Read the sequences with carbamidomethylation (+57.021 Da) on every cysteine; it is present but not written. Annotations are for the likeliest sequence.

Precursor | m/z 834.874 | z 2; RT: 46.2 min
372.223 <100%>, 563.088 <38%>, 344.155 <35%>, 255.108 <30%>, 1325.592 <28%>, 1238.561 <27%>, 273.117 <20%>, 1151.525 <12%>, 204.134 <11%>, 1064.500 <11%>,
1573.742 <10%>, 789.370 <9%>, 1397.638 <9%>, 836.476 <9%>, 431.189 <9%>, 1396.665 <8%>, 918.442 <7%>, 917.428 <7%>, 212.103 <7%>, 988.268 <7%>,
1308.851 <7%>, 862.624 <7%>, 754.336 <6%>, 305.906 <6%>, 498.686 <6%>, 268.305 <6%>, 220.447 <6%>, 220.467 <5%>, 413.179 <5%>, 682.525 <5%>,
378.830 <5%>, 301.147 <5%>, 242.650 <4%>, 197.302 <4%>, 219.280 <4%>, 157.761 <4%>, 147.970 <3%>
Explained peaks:
y2: 204.134
y4: 372.223
y8: 789.370
y9: 917.428
y10: 1064.500
y11: 1151.525
y12: 1238.561
y13: 1325.592
b2: 273.117
b3: 344.155
b4: 431.189
y15-NH3++: 754.336
b2-H2O: 255.108
b4-H2O: 413.179
Candidate sequences:
#1 [Carbamyl]-TQASSSFQDSSQPAGK, 99%
Molecular formula: C67H105N21O29 | Calculated mass: 1667.7387 Da | Share of listed intensity explained: 64% | Protein match: 28S rRNA (cytosine(4447)-C(5))-methyltransferase (NOP2, P46087) | Protein positions: 670-685 | Protein's organism: Homo sapiens | Measured neutral mass: 1667.733 Da

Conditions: Organism: Homo sapiens. Protease used: trypsin. Spectra were acquired by HCD fragmentation.